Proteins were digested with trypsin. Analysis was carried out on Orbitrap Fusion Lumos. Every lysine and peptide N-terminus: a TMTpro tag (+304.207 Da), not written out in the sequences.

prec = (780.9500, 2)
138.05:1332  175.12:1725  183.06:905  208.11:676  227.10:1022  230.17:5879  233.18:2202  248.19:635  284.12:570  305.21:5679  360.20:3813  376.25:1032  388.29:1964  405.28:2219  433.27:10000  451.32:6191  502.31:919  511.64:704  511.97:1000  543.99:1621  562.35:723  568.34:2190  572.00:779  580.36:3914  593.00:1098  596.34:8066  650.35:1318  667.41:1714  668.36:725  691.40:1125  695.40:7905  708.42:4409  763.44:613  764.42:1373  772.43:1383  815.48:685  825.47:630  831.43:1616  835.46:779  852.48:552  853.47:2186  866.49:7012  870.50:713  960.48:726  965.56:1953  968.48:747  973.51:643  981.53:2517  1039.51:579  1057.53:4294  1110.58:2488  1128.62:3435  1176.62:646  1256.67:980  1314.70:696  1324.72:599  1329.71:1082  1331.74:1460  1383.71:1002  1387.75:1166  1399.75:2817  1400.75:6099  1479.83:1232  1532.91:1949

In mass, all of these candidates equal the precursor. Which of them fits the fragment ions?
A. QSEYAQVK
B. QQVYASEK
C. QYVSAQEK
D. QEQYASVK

Answer: C (QYVSAQEK). Counting the matched b and y ions gives 4 for A, 6 for B, 12 for C and 4 for D.

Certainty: secure
Identified fragments: 433.27: b1, 596.34: b2, 695.40: b3, 866.49: y5, 451.32: y1, 305.21: cleaved tag, 708.42: y3, 580.36: y2, 1128.62: y7, 981.53: b6, 1110.58: b7, 405.28: a1, 568.34: a2, 853.47: b5, 965.56: y6, 667.41: a3, 772.43: prec-NH3++, 764.42: b4-H2O, 691.40: y3-NH3, 835.46: b5-H2O, 562.35: y2-H2O, 825.47: a5